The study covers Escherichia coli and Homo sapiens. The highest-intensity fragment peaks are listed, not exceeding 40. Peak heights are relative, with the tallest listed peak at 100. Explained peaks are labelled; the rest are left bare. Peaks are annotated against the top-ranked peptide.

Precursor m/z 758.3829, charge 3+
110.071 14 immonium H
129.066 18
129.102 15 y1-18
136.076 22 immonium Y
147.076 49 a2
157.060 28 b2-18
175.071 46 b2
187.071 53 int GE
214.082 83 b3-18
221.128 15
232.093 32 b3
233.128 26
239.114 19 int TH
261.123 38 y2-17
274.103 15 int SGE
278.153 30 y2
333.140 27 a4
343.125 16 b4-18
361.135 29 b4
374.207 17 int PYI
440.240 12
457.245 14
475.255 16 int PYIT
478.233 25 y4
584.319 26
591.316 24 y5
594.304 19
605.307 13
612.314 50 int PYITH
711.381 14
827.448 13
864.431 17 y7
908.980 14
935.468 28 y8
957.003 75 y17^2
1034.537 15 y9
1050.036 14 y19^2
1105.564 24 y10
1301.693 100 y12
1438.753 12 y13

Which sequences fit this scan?
SSGEPYITHPVAVAC[+57.0215]ILAEMK - 99%

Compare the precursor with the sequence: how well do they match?
The calculated m/z comes out at 758.3817, for an error of +1.6 ppm.

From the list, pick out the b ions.
b2, b3 and b4.

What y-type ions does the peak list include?
y2, y4, y5, y7, y8, y9, y10, y12, y13, y17 and y19.

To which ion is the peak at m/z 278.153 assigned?
m/z 278.153 is labelled y2, which refers to the last 2 residues (MK), charge 1+.